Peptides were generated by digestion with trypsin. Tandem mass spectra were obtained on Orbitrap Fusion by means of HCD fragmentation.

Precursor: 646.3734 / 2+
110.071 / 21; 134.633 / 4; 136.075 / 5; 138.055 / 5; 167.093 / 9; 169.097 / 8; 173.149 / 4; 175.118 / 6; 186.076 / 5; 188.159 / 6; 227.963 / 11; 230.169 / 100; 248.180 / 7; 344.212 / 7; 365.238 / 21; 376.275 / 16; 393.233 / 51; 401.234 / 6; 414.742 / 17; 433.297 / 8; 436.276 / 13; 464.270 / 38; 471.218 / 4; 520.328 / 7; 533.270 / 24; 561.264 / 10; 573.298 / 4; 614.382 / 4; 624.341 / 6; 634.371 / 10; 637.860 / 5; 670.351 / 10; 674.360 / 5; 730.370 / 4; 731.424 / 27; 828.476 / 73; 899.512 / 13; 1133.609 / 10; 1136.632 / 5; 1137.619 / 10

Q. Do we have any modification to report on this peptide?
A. Yes, it carries a TMT 6/10/11-plex tag on the N-terminus and a TMT 6/10/11-plex tag on K8.

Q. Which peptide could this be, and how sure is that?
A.
- [TMT6plex]-YAPPNSGK[TMT6plex] [0.99]

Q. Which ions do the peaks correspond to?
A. 136.08 imm Y, 169.10 internal AP, 230.17 intact tag, 365.24 a(1), 376.28 y(1), 393.23 b(1), 414.74 y(6)^2, 433.30 y(2), 436.28 a(2), 464.27 b(2), 520.33 y(3), 634.37 y(4), 637.86 precursor-NH3^2, 731.42 y(5), 828.48 y(6), 899.51 y(7)

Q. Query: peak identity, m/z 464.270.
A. m/z 464.270: b(2), the first 2 residues (YA), charge 1+.

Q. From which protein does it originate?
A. Protein chiffon (chif, Q9NK54), residues 1643 to 1650.

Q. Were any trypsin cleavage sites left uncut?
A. No site was missed.

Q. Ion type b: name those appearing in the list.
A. b1 and b2.